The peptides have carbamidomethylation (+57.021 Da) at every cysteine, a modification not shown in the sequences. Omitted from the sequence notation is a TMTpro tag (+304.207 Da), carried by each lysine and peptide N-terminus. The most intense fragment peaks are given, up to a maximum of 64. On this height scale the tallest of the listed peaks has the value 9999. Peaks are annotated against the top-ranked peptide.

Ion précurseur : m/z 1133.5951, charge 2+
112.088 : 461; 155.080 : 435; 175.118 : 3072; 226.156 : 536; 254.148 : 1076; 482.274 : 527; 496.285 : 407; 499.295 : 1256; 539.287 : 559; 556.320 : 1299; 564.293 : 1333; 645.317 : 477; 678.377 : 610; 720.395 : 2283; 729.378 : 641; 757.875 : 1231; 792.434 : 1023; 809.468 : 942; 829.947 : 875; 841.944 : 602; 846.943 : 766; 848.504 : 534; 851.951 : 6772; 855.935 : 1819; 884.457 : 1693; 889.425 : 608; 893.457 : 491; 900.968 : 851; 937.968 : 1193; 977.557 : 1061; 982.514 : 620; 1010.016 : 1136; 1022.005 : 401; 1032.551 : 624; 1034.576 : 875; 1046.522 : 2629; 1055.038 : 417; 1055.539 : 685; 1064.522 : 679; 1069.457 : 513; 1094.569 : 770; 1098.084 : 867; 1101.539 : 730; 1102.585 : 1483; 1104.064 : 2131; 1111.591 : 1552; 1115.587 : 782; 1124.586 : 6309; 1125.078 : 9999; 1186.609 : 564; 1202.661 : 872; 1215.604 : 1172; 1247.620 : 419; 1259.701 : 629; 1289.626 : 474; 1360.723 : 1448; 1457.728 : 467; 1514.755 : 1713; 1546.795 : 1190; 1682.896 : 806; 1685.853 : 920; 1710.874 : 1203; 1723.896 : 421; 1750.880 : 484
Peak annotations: 175.118: y1; 499.295: y5; 556.320: y6; 809.468: y9; 977.557: y11; 1034.576: y12; 1202.661: y14; 1259.701: y15; 1360.723: y16; 1546.795: y18; 851.951: y19²⁺; 937.968: y21²⁺; 564.293: b3; 720.395: b4; 1064.522: b8; 1289.626: b11; 645.317: b11²⁺; 1457.728: b13; 729.378: b13²⁺; 1514.755: b14; 757.875: b14²⁺; 1710.874: b16; 855.935: b16²⁺; 884.457: b17²⁺; 982.514: b19²⁺; 1046.522: b21²⁺; 482.274: y5-NH3; 539.287: y6-NH3; 792.434: y9-NH3; 1685.853: y19-NH3; 900.968: y20-NH3²⁺; 889.425: b6-NH3; 1215.604: b10-NH3; 846.943: b16-H2O²⁺; 1750.880: b17-NH3; 1124.586: precursor-H2O²⁺; 1125.078: precursor-NH3²⁺; 155.080: GP internal; 254.148: GPV internal; 112.088: imm R-NH3
Suggested sequence: SGDRGETGPAGPAGPVGPVGAR (0.99)
Mods: only the fixed ones
Chemical formula: C89[13C]7H157N29[15N]2O32
Precursor error: -1.3 ppm
Explained intensity: 77%
Protein match: Collagen alpha-1(I) chain (COL1A1, P02452)
Position in protein: 1063-1084
Precursor neutral mass: 2265.176 Da

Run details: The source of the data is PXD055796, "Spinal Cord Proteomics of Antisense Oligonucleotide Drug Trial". The sample is from Homo sapiens. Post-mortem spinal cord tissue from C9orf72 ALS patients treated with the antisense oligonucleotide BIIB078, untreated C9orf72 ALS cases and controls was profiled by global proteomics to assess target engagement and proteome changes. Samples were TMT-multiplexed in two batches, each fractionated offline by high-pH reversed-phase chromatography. Sample conditions: run type: fraction series; material: spinal cord tissue; extract: high-pH reversed-phase peptide fraction; fraction: 57. Peptides were produced with trypsin as the protease. Acquisition: HCD on Orbitrap Astral.